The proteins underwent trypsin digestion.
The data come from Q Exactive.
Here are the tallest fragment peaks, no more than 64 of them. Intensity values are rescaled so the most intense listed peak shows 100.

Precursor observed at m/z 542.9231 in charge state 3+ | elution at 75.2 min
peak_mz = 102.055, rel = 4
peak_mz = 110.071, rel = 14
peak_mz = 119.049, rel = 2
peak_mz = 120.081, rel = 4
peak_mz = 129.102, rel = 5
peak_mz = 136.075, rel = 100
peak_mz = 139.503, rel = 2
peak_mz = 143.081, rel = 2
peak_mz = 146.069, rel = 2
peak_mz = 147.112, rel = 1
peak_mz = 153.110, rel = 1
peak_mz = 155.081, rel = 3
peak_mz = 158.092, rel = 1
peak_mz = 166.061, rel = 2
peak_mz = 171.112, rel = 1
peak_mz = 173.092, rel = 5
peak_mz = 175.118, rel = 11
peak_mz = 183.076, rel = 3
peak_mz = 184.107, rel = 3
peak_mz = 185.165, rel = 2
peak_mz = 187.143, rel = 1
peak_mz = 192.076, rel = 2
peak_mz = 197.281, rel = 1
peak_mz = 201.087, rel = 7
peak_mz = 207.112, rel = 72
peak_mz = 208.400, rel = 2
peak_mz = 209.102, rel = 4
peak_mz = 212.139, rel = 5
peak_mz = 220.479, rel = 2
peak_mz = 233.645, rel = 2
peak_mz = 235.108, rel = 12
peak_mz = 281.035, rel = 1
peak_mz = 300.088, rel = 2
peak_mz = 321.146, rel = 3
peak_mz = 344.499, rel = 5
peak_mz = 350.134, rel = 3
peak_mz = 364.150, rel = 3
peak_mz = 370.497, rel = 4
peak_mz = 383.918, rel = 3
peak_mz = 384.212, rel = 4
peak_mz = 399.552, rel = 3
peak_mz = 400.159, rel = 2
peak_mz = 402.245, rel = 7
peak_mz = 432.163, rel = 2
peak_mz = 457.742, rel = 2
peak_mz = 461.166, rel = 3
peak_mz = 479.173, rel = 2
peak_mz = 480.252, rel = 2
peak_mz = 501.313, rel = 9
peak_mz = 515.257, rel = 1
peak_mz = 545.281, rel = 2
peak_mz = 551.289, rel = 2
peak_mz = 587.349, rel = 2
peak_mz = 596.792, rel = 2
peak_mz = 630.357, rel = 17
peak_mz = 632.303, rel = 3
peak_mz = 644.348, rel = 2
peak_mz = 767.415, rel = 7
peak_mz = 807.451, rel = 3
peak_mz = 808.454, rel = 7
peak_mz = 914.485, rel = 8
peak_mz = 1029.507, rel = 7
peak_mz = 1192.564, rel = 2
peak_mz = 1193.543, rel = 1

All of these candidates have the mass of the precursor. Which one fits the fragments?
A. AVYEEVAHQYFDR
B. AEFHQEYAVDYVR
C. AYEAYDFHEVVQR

Pick C, AYEAYDFHEVVQR.

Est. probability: 99%
Peaks accounted for: 136.075: Y immonium; 207.112: a2+; 630.357: y5+; 110.071: H immonium; 235.108: b2+; 175.118: y1+; 501.313: y4+; 914.485: y7+; 1029.507: y8+; 402.245: y3+; 201.087: EA internal; 767.415: y6+; 173.092: EA-CO internal; 120.081: F immonium; 102.055: E immonium; 384.212: y6++; 632.303: y10++; 364.150: b3+; 350.134: AYD internal; 183.076: EA-H2O internal; 596.792: y9++; 1192.564: y9+; 457.742: y7++; 479.173: EAYD internal; 400.159: DFH internal; 158.092: y1-NH3+; 515.257: y8++